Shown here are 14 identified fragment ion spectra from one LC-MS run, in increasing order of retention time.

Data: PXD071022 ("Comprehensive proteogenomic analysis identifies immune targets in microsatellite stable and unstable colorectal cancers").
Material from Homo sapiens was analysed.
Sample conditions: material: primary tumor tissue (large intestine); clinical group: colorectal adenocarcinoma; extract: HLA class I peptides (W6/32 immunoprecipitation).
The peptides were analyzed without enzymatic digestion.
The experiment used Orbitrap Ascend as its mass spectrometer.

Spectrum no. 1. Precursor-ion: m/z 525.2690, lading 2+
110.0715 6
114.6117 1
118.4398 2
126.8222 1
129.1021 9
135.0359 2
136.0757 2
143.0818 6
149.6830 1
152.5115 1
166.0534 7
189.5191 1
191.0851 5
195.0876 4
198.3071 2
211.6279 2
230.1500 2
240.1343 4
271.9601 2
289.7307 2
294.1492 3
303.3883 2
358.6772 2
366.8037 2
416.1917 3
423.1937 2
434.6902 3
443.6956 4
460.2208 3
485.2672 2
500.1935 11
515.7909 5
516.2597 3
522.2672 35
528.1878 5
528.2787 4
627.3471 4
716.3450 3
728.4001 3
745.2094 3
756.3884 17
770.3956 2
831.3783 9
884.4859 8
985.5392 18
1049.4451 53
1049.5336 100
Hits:
- REIEVEKM[Oxidation] (98%)
Theoretical neutral mass: 1048.5223 Da
Precursor error: +1.1 ppm
Bonds covered: 4 of 7
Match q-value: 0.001
Source protein: Chromosome transmission fidelity protein 18 homolog (CHTF18, Q8WVB6)
Marked peaks: 1049.5336 [prec]; 756.3884 [b6]; 884.4859 [b7]; 166.0534 [y1]; 627.3471 [b5]; 528.2787 [b4]; 728.4001 [a6]; 294.1492 [y2]; 516.2597 [prec-H2O²⁺]; 230.1500 [y2-CH4SO]; 423.1937 [y3]
Probable co-eluting peptide: SMDGHPSRY, charge 2, m/z 525.23; its peaks: 522.2672 [y4]; 528.1878 [b5]; 716.3450 [y6]; 831.3783 [y7]

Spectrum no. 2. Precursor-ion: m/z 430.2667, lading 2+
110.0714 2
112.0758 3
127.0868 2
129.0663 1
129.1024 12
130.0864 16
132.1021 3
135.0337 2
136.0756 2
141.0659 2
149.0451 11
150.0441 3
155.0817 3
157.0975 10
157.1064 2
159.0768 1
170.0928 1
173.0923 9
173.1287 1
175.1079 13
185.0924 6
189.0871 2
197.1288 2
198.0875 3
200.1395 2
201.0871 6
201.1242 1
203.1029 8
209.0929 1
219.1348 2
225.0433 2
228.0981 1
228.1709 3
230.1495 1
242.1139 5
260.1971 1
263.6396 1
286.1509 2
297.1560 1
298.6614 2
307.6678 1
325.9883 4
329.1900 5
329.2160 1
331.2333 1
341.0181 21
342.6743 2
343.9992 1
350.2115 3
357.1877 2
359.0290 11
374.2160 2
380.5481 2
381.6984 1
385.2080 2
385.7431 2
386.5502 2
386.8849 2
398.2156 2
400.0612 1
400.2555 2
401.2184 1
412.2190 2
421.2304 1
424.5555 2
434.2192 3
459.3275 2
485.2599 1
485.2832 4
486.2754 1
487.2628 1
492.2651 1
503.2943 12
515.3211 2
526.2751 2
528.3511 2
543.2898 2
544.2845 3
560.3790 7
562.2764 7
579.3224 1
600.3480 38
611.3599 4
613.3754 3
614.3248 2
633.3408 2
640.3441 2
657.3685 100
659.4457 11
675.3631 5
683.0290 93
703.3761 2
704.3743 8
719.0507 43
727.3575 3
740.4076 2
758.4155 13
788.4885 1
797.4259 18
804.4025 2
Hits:
- AEVTKAKL (90%)
Theoretical neutral mass: 858.5175 Da
Precursor error: +1.6 ppm
Bonds covered: 7 of 7
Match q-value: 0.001
Source protein: AP-2 complex subunit alpha-1 (AP2A1, O95782)
Marked peaks: 659.4457 [y6]; 173.0923 [a2]; 560.3790 [y5]; 201.0871 [b2]; 132.1021 [y1]; 459.3275 [y4]; 385.7431 [y7-H2O²⁺]; 788.4885 [y7]; 260.1971 [y2]; 331.2333 [y3]

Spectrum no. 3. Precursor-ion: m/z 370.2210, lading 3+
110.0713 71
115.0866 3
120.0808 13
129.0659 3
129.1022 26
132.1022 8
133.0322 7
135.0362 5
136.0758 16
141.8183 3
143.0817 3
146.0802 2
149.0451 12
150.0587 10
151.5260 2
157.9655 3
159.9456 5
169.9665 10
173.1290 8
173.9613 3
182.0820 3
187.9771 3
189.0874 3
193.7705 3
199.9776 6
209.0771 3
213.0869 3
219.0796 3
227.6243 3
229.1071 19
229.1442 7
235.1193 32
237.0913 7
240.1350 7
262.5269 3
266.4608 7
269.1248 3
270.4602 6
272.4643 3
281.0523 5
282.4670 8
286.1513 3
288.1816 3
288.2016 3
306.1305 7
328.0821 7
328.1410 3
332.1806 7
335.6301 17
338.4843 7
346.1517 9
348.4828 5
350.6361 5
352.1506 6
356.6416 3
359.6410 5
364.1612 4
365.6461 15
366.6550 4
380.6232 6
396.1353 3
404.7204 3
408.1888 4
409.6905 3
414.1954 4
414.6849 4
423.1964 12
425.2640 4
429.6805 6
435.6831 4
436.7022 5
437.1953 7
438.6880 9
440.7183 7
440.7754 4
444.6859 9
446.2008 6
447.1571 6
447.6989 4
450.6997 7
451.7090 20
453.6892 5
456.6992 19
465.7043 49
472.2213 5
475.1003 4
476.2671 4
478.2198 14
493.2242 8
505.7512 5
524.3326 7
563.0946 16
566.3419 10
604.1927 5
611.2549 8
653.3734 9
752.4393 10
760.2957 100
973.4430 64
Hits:
- VEKVEVHRL (90%)
Theoretical neutral mass: 1107.6400 Da
Precursor error: +1.0 ppm
Bonds covered: 7 of 8
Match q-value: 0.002
Source protein: HAUS augmin-like complex subunit 4 (HAUS4, Q9H6D7)
Marked peaks: 110.0713 [H immonium]; 752.4393 [y6]; 653.3734 [y5]; 132.1022 [y1]; 524.3326 [y4]; 440.7754 [y7²⁺]; 425.2640 [y3]; 288.2016 [y2]

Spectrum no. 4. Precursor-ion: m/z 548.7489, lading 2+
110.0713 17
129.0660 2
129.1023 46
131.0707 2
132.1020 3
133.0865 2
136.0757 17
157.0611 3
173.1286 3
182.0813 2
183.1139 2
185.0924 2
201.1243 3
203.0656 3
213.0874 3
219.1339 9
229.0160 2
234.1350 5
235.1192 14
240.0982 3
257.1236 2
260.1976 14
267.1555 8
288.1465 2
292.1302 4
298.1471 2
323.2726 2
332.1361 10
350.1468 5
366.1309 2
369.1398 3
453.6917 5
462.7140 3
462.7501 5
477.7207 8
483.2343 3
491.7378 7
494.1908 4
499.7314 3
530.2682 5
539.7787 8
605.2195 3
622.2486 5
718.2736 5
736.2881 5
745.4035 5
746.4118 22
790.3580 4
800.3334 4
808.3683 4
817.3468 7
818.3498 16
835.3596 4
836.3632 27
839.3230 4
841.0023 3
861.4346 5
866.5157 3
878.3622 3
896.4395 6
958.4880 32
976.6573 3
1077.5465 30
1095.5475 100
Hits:
- SDYQQQQSL (90%)
Theoretical neutral mass: 1095.4833 Da
Precursor error: -0.0 ppm
Bonds covered: 6 of 8
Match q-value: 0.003
Source protein: Aryl hydrocarbon receptor (AHR, P35869)
Marked peaks: 136.0757 [Y immonium]; 219.1339 [y2]; 622.2486 [b5]; 494.1908 [b4]; 132.1020 [y1]; 878.3622 [b7]; 605.2195 [b5-NH3]; 201.1243 [y2-H2O]; 203.0656 [b2]; 366.1309 [b3]

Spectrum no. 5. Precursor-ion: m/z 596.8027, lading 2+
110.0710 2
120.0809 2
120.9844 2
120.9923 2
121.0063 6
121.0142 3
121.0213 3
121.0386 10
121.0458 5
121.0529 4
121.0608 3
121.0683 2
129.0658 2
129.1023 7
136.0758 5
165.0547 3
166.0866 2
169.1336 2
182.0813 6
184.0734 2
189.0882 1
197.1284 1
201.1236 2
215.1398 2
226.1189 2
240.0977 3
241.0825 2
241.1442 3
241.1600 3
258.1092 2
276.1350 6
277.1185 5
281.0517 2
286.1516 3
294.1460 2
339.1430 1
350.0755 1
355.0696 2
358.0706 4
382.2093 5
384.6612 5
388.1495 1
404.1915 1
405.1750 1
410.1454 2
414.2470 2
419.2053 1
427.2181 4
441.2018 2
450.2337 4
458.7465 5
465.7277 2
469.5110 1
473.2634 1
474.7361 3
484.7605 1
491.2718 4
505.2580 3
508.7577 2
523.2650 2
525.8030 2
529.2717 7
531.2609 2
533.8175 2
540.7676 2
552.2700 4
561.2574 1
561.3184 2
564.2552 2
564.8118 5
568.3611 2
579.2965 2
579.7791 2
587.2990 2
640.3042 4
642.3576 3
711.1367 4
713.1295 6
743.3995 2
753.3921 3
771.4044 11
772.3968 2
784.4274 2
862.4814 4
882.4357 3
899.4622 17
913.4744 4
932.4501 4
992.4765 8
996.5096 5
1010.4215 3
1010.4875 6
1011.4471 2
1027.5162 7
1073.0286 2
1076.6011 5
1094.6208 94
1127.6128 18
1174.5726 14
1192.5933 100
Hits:
- REKDIEQQF (90%)
Theoretical neutral mass: 1191.5884 Da
Precursor error: +2.0 ppm
Bonds covered: 7 of 8
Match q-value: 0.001
Source protein: Ubiquitin carboxyl-terminal hydrolase 40 (USP40, Q9NVE5)
Marked peaks: 1192.5933 [prec]; 899.4622 [b7]; 771.4044 [b6]; 1027.5162 [b8]; 529.2717 [b4]; 276.1350 [y2-H2O]; 1010.4875 [b8-NH3]; 277.1185 [y2-NH3]; 450.2337 [b7²⁺]; 286.1516 [b2]; 753.3921 [b6-H2O]; 642.3576 [b5]; 505.2580 [b8-H2O²⁺]; 882.4357 [b7-NH3]; 120.0809 [F immonium]; 294.1460 [y2]; 166.0866 [y1]; 414.2470 [b3]; 404.1915 [y3-H2O]; 405.1750 [y3-NH3]

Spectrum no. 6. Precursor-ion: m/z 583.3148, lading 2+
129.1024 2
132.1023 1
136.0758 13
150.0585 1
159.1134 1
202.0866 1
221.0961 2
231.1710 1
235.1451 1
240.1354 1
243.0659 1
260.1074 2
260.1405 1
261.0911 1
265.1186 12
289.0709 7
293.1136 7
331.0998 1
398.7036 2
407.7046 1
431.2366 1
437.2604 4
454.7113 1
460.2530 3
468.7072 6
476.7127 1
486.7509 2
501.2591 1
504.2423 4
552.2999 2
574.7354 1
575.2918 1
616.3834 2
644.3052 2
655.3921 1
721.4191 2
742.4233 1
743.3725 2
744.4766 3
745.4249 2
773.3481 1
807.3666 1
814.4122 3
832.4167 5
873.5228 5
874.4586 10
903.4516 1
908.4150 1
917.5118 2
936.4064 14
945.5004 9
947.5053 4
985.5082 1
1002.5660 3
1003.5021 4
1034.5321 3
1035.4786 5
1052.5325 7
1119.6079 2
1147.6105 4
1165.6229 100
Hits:
- YEEKRQLSL (99%)
Theoretical neutral mass: 1164.6139 Da
Precursor error: +1.0 ppm
Bonds covered: 6 of 8
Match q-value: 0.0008
Source protein: Bromodomain-containing protein 4 (BRD4, O60885)
Marked peaks: 1165.6229 [prec]; 136.0758 [Y immonium]; 265.1186 [a2]; 293.1136 [b2]; 873.5228 [y7]; 947.5053 [b7]; 437.2604 [y7²⁺]; 1002.5660 [y8]; 744.4766 [y6]; 1034.5321 [b8]; 616.3834 [y5]; 132.1023 [y1]
Probable co-eluting peptide: YEETRQEVL, charge 2, m/z 583.79; its peaks: 231.1710 [y2]; 745.4249 [y6]; 807.3666 [b6]; 936.4064 [b7]; 1035.4786 [b8]

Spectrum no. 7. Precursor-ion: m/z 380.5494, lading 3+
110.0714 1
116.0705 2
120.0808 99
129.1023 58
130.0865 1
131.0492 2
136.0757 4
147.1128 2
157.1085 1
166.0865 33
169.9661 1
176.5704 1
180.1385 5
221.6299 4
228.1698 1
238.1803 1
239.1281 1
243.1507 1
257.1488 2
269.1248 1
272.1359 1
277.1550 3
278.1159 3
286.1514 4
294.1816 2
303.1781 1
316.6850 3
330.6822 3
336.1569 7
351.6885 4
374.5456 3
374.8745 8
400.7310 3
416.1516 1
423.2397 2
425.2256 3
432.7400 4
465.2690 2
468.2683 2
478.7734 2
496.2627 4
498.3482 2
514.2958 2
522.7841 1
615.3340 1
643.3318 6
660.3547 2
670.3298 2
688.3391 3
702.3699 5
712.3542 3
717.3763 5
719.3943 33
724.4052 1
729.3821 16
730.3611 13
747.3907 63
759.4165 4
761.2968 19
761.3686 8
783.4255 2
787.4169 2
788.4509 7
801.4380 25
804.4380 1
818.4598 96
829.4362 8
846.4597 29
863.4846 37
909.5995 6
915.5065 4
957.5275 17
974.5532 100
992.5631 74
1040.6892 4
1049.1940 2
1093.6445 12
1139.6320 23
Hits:
- RERAFSVKF (99%)
Theoretical neutral mass: 1138.6247 Da
Precursor error: +1.4 ppm
Bonds covered: 7 of 8
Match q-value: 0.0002
Source protein: 2'-5'-oligoadenylate synthase 1 (OAS1, P00973)
Marked peaks: 974.5532 [b8]; 120.0808 [F immonium]; 818.4598 [a7]; 747.3907 [b6]; 166.0865 [y1]; 719.3943 [a6]; 846.4597 [b7]; 1139.6320 [prec]; 957.5275 [b8-NH3]; 729.3821 [b6-H2O]; 730.3611 [b6-NH3]; 374.8745 [prec-NH3³⁺]; 829.4362 [b7-NH3]; 643.3318 [b5-NH3]; 496.2627 [b4-NH3]; 221.6299 [b3²⁺]; 286.1514 [b2]; 425.2256 [b3-NH3]; 277.1550 [y2-NH3]; 374.5456 [prec-H2O³⁺]; 330.6822 [b5²⁺]; 294.1816 [y2]; 478.7734 [b8-H2O²⁺]; 660.3547 [b5]; 257.1488 [b4²⁺]; 269.1248 [b2-NH3]; 228.1698 [internal VK]

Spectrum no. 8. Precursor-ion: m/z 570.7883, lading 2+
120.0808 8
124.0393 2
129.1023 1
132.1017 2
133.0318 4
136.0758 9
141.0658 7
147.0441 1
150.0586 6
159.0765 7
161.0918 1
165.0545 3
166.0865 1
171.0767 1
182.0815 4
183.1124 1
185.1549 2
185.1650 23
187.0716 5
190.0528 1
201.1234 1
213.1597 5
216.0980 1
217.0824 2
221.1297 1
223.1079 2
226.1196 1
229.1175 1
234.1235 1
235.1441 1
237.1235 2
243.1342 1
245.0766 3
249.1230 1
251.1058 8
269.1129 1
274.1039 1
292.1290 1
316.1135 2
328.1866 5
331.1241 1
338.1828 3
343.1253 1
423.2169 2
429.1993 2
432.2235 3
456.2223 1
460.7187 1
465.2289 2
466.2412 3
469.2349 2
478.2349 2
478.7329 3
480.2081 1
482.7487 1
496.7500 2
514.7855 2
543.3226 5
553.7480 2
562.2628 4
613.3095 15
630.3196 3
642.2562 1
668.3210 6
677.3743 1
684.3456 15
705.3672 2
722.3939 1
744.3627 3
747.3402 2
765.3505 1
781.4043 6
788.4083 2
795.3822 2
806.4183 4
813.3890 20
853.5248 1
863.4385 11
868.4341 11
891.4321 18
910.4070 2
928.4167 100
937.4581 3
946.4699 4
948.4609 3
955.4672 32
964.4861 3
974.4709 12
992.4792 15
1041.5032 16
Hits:
- VLDEAFQRY (99%)
Theoretical neutral mass: 1139.5611 Da
Precursor error: +0.8 ppm
Bonds covered: 8 of 8
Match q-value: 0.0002
Source protein: Beta-hexosaminidase subunit alpha (HEXA, P06865)
Marked peaks: 928.4167 [y7]; 185.1650 [a2]; 813.3890 [y6]; 1041.5032 [y8]; 684.3456 [y5]; 613.3095 [y4]; 136.0758 [Y immonium]; 120.0808 [F immonium]; 213.1597 [b2]; 328.1866 [b3]; 182.0815 [y1]; 338.1828 [y2]; 466.2412 [y3]; 245.0766 [internal DE]; 910.4070 [y7-H2O]; 429.1993 [internal LDEA]; 316.1135 [internal DEA]; 217.0824 [internal DE-CO]; 795.3822 [y6-H2O]; 229.1175 [internal LD]; 201.1234 [internal LD-CO]
Probable co-eluting peptide: GESSLRNFTM, charge 2, m/z 571.27; its peaks: 150.0586 [y1]; 187.0716 [b2]; 251.1058 [y2]; 274.1039 [b3]; 630.3196 [b6]; 668.3210 [y5]; 744.3627 [b7]; 781.4043 [y6]; 868.4341 [y7]; 891.4321 [b8]; 955.4672 [y8]; 992.4792 [b9]

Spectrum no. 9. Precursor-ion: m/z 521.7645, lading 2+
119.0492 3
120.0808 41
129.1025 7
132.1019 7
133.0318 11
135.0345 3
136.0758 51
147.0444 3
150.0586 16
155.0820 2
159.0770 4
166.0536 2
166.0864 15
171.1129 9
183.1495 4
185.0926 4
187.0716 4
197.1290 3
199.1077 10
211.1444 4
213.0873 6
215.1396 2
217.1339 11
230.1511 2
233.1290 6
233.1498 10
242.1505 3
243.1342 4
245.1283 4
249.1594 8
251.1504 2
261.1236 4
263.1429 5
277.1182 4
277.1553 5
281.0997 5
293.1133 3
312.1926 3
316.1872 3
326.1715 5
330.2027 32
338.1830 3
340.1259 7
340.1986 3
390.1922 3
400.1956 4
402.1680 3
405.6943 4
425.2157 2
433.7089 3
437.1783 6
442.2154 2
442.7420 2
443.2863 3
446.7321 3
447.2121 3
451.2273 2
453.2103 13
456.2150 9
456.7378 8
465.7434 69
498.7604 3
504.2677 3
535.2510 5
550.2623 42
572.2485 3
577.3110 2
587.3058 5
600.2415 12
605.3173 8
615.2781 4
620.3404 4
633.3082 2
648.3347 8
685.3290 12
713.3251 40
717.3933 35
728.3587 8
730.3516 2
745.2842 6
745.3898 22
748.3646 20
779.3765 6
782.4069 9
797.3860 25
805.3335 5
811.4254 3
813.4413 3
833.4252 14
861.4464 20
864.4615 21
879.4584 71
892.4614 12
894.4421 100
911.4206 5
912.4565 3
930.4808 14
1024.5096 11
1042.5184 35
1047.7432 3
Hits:
- YPDSHLPTL (99%)
Theoretical neutral mass: 1041.5131 Da
Precursor error: +1.3 ppm
Bonds covered: 6 of 8
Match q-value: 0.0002
Source protein: Sickle tail protein homolog (KIAA1217, Q5T5P2)
Marked peaks: 879.4584 [y8]; 136.0758 [Y immonium]; 550.2623 [internal PDSHL]; 713.3251 [b6]; 1042.5184 [prec]; 330.2027 [y3]; 861.4464 [y8-H2O]; 453.2103 [internal DSHL]; 685.3290 [a6]; 600.2415 [b5]; 233.1498 [y2]; 456.2150 [b8²⁺]; 782.4069 [y7]; 132.1019 [y1]; 340.1259 [internal DSH]; 437.1783 [internal PDSH]; 233.1290 [a2]; 911.4206 [b8]; 261.1236 [b2]; 405.6943 [b7²⁺]; 572.2485 [a5]; 312.1926 [y3-H2O]; 338.1830 [internal SHL]; 443.2863 [y4]; 447.2121 [b8-H2O²⁺]; 215.1396 [y2-H2O]

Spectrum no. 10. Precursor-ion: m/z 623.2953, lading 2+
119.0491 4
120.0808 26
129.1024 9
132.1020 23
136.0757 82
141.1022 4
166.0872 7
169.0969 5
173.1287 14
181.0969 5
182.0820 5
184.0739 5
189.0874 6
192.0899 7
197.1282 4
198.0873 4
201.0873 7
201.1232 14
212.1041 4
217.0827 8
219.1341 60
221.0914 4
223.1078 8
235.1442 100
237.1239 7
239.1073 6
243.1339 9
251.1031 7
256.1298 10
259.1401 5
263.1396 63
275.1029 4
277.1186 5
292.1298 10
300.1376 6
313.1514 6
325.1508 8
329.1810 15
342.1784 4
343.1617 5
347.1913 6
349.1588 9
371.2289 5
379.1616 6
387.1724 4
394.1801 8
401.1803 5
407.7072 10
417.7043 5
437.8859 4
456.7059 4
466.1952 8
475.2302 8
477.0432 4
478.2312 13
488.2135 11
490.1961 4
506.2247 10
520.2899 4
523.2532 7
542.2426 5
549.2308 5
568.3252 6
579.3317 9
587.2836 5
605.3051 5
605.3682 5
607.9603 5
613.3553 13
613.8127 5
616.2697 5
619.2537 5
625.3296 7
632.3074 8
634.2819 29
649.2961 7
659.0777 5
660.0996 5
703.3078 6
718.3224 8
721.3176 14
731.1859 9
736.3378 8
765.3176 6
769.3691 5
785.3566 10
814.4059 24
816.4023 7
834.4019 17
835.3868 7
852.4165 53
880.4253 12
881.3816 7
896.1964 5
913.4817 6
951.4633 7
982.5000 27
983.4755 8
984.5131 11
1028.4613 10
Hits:
- VYMPASSYQSL (99%)
Theoretical neutral mass: 1244.5747 Da
Precursor error: +1.1 ppm
Bonds covered: 7 of 10
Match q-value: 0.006
Source protein: Hyccin 2 (HYCC2, Q8IXS8)
Marked peaks: 235.1442 [a2]; 136.0757 [Y immonium]; 263.1396 [b2]; 219.1341 [y2]; 852.4165 [y8]; 634.2819 [internal PASSYQ]; 132.1020 [y1]; 834.4019 [y8-H2O]; 329.1810 [y3-H2O]; 201.1232 [y2-H2O]; 256.1298 [internal PAS]; 292.1298 [internal YQ]; 506.2247 [internal PASSY]; 718.3224 [b7-H2O]; 736.3378 [b7]; 223.1078 [internal SY-CO]; 394.1801 [b3]; 466.1952 [internal SSYQ]; 835.3868 [y8-NH3]; 881.3816 [b8-H2O]; 251.1031 [internal SY]; 649.2961 [b6]; 379.1616 [internal SYQ]; 347.1913 [y3]; 300.1376 [internal MPA]; 169.0969 [internal PA]; 343.1617 [internal PASS]; 141.1022 [internal PA-CO]; 387.1724 [internal MPAS]

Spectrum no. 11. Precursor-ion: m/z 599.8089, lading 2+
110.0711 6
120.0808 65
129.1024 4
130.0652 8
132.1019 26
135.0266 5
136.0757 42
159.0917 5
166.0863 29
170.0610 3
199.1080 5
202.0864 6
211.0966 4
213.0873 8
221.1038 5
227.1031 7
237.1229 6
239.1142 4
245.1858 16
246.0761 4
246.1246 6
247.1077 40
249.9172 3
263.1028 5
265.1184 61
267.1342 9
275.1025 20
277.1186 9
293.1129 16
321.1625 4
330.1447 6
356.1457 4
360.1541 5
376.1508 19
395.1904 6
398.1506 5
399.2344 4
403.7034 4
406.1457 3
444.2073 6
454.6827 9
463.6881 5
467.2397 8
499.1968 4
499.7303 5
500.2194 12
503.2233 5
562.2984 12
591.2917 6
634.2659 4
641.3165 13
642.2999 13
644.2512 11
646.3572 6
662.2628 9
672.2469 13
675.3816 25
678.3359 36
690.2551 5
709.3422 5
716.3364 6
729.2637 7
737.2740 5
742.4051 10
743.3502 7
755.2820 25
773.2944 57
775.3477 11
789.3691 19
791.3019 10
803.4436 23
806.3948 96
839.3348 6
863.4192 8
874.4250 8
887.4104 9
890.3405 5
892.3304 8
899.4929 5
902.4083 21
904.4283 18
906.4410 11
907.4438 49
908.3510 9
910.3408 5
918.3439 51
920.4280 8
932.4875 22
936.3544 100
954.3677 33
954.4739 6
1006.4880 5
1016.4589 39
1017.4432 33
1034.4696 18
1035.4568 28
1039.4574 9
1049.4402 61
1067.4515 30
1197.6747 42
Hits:
- RELYLQETF (90%)
Theoretical neutral mass: 1197.6030 Da
Precursor error: +0.2 ppm
Bonds covered: 6 of 8
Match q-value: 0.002
Source protein: 5'-AMP-activated protein kinase subunit gamma-2 (PRKAG2, Q9UGJ0)
Marked peaks: 120.0808 [F immonium]; 136.0757 [Y immonium]; 166.0863 [y1]; 675.3816 [b5]; 803.4436 [b6]; 932.4875 [b7]; 562.2984 [b4]; 267.1342 [y2]; 591.2917 [prec-NH3²⁺]; 399.2344 [b3]
Probable co-eluting peptide: EYTPRSWNF, charge 2, m/z 600.28; its peaks: 293.1129 [b2]; 709.3422 [y5]; 806.3948 [y6]; 907.4438 [y7]; 920.4280 [b7]; 1034.4696 [b8]

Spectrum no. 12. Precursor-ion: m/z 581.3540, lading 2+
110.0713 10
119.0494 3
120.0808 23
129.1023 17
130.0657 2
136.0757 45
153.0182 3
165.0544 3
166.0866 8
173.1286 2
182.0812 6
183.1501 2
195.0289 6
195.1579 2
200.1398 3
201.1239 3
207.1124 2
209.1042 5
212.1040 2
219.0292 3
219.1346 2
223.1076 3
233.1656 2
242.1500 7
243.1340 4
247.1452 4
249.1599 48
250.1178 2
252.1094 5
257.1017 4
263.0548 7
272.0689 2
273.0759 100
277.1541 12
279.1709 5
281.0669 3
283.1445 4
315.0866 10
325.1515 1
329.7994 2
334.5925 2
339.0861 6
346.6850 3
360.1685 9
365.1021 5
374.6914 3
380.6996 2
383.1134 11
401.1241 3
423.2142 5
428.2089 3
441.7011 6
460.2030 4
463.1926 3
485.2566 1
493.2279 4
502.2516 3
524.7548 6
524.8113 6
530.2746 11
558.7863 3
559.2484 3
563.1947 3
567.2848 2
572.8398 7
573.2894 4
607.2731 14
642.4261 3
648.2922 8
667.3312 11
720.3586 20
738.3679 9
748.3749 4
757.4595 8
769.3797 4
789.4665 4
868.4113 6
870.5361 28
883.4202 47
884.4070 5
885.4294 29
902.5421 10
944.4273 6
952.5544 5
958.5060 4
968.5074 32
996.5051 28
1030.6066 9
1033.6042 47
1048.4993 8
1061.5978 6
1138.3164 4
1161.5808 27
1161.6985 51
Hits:
- KYIDRLIQL (99%)
Theoretical neutral mass: 1160.6917 Da
Precursor error: +1.5 ppm
Bonds covered: 7 of 8
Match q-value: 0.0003
Source protein: Protein FAM217B (FAM217B, Q9NTX9)
Marked peaks: 1161.6985 [prec]; 1033.6042 [y8]; 136.0757 [Y immonium]; 870.5361 [y7]; 902.5421 [b7]; 1030.6066 [b8]; 757.4595 [y6]; 572.8398 [prec-NH3²⁺]; 242.1500 [y2-H2O]; 243.1340 [y2-NH3]; 789.4665 [b6]; 642.4261 [y5]
Probable co-eluting peptide: LYFAHHNLF, charge 2, m/z 581.30; its peaks: 166.0866 [y1]; 277.1541 [b2]; 279.1709 [y2]; 530.2746 [y4]; 667.3312 [y5]; 738.3679 [y6]; 769.3797 [b6]; 883.4202 [b7]; 996.5051 [b8]; 1048.4993 [y8]

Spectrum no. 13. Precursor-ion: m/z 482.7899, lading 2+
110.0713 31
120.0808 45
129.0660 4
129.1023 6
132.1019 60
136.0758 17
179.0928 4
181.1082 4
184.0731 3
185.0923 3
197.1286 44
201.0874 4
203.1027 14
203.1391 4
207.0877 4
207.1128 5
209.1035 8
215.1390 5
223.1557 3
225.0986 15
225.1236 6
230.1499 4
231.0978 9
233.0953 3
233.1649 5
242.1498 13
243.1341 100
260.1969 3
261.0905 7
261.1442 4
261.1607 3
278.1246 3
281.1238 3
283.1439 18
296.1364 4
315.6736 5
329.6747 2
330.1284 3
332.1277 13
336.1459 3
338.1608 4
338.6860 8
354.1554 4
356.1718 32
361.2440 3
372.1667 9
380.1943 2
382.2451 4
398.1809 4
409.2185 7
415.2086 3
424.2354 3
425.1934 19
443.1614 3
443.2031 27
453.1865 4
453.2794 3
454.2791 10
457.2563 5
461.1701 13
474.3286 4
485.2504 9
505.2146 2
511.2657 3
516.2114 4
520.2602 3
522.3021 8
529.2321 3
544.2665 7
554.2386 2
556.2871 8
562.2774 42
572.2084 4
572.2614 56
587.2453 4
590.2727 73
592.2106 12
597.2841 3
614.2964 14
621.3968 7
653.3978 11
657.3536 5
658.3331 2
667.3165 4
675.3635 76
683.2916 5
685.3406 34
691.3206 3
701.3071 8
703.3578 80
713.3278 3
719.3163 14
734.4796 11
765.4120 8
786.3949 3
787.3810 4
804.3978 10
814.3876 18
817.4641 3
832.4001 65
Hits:
- TELFITKL (90%)
Theoretical neutral mass: 963.5641 Da
Precursor error: +1.2 ppm
Bonds covered: 6 of 7
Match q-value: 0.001
Source protein: Zinc finger protein 292 (ZNF292, O60281)
Marked peaks: 132.1019 [y1]; 120.0808 [F immonium]; 203.1027 [a2]; 734.4796 [y6]; 231.0978 [b2]; 621.3968 [y5]; 474.3286 [y4]; 260.1969 [y2]; 361.2440 [y3]

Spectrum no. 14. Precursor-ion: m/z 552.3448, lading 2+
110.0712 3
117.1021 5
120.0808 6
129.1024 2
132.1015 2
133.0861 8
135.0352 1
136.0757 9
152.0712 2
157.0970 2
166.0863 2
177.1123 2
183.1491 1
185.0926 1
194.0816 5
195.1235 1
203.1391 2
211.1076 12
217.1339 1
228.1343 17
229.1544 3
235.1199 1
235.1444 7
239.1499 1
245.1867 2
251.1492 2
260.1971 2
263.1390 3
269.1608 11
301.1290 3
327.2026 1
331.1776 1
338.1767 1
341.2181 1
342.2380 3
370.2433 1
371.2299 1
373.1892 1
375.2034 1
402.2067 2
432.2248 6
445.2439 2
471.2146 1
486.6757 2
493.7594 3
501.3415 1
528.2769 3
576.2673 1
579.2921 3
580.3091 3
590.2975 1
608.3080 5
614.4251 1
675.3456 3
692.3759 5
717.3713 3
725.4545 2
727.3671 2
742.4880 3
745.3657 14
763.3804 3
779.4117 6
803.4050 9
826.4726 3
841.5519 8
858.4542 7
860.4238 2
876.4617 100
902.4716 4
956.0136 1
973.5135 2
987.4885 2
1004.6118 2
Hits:
- VYVQILQKL (90%)
Theoretical neutral mass: 1102.6750 Da
Precursor error: +0.0 ppm
Bonds covered: 7 of 8
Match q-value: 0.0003
Source protein: Origin recognition complex subunit 1 (ORC1, Q13415)
Marked peaks: 136.0757 [Y immonium]; 841.5519 [y7]; 235.1444 [a2]; 263.1390 [b2]; 826.4726 [b7-H2O]; 742.4880 [y6]; 260.1971 [y2]; 132.1015 [y1]; 1004.6118 [y8]; 725.4545 [y6-NH3]; 614.4251 [y5]; 370.2433 [y3-H2O]; 501.3415 [y4]; 371.2299 [y3-NH3]